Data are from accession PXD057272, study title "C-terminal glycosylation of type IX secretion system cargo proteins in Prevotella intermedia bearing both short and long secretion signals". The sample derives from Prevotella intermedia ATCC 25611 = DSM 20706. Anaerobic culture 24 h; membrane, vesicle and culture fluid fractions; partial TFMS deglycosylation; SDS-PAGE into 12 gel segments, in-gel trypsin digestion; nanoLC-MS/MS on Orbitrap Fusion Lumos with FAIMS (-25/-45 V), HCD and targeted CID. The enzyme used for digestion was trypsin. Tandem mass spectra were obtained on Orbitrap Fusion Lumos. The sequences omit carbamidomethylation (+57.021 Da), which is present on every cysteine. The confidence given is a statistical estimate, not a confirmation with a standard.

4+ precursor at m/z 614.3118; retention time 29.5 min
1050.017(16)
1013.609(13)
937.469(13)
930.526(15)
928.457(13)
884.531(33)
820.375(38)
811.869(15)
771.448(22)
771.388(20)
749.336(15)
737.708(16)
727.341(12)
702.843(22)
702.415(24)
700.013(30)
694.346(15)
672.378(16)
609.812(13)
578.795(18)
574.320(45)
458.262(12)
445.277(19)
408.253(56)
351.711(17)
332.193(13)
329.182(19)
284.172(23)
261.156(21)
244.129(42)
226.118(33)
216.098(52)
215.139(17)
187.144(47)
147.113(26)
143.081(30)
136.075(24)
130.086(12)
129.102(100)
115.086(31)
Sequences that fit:
- AATIDKAEHICNEADLKEIANK	99%
Formula: C103H172N30O37S
Bond coverage: 14 of 21
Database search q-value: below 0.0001
Observed mass: 2453.218 Da
Interpreted peaks:
115.086,a2
129.102,y1-H2O
130.086,y1-NH3
143.081,b2
147.113,y1
187.144,internal-TI-CO
215.139,internal-TI
226.118,b3-H2O
244.129,b3
261.156,y2
329.182,internal-KAE
332.193,y3
351.711,y6++
408.253,y7++
445.277,y4
458.262,internal-TIDK
574.320,y5
578.795,y20++++
609.812,parent-H2O++++
700.013,y18+++
702.415,y6
702.843,y12++
727.341,b13++
737.708,y19+++
771.388,y20+++
820.375,b15++
930.526,y8
937.469,b9